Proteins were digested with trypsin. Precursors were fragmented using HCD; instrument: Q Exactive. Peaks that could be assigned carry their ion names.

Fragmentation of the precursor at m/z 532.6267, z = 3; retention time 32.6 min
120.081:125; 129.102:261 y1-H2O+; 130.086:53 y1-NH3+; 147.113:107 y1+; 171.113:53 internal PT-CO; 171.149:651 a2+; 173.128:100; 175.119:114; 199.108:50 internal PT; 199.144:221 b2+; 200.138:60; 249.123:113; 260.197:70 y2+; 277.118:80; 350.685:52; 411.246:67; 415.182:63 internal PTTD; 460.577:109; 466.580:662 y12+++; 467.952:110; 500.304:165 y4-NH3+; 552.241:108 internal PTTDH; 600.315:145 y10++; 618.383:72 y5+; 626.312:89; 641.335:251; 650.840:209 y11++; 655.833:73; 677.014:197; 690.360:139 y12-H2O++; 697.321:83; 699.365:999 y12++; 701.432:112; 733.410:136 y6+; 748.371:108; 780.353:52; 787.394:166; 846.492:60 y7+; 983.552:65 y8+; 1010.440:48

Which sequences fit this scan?
#1 VVPTTDHIDTEKLK (almost certain, 99%)